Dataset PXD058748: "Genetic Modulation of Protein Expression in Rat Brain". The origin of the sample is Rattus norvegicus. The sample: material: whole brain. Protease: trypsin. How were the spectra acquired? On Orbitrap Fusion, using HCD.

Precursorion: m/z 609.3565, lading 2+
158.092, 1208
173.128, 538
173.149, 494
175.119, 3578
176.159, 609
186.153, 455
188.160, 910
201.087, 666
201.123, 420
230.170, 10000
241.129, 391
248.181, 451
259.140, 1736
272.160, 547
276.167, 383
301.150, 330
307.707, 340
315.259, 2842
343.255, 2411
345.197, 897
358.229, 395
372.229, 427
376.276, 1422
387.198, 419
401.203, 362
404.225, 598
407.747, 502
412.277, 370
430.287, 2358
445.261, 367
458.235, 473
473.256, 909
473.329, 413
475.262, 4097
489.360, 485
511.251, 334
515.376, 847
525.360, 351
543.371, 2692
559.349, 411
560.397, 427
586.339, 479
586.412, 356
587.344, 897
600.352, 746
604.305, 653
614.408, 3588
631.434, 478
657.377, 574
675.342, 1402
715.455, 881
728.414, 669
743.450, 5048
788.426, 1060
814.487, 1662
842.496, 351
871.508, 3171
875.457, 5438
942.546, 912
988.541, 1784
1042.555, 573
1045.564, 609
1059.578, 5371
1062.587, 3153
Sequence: [+229.1629]-ISLAEAGATR 0.99
Mods: a TMT 6/10/11-plex tag on the N-terminus; Formula: C49[13C]4H93N14[15N]O17; Precursor error: +0.5 ppm; Intensity explained: 71%; Bond coverage: 9 of 9; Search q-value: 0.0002; Precursor neutral mass: 1216.698 Da; Stretches of unproven order: none
Fragment matches:
ion	m/z
y1+	175.119
y2+	276.167
y4+	404.225
y5+	475.262
y6+	604.305
y7+	675.342
y8+	788.426
y9+	875.457
b1+	343.255
b2+	430.287
b3+	543.371
b4+	614.408
b5+	743.450
b6+	814.487
b7+	871.508
b8+	942.546
y1-NH3+	158.092
y2-NH3+	259.140
y4-NH3+	387.198
y5-NH3+	458.235
b2-H2O+	412.277
b3-H2O+	525.360
a1+	315.259
a3+	515.376
a4+	586.412
a5+	715.455
precursor-H2O++	600.352
int SL-CO	173.128
int AE	201.087
int SL	201.123
int SLA	272.160
int AGAT	301.150
int SLAE	401.203
cleaved tag	230.170
Probable co-eluting peptide: [+229.1629]-DQIAAIK[+229.1629] (2+, m/z 608.89): y1+ 376.276, b2+ 473.256, y2+ 489.360, y3+ 560.397, b3+ 586.339, y4+ 631.434, b4+ 657.377, b5+ 728.414